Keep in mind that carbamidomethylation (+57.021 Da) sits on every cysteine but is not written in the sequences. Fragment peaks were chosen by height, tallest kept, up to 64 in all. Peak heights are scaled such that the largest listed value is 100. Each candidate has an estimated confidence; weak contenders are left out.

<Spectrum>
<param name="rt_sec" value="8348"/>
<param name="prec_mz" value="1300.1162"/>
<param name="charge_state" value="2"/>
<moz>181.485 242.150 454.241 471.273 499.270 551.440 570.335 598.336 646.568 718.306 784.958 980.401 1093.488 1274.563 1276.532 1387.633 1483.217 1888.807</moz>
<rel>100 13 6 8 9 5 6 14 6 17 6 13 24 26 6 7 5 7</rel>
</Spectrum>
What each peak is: 1274.563 = y10; 1387.633 = y11; 1888.807 = y16; 242.150 = b3; 499.270 = b5; 598.336 = b6; 471.273 = a5; 718.306 = int(PFDDDK)
Proposed sequence: AGLAWVLGDAEELPFDDDKFDIY
Match probability: 0.90
Elemental formula: C121H171N25O39
Precursor error: +0.5 ppm
Matched intensity: 36%
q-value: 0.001
Protein: 2-methoxy-6-polyprenyl-1,4-benzoquinol methylase, mitochondrial (COQ5, Q5HYK3)
Location: 191-213
Observed mass: 2598.218 Da
Termini: one end was not made by the enzyme
Stretches of unproven order: A1-L3, A4-W5, G8-E12, P14-Y23

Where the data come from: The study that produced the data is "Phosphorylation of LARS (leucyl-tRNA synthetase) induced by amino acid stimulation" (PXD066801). The sample was obtained from Homo sapiens. Sample conditions: strain: HEK293T; material: cells; genotype: overexpression of FLAG-tagged LARS; extract: anti-FLAG affinity purification, in-gel digest of LARS band. The proteins were cleaved with trypsin. Acquisition was done on Orbitrap Eclipse.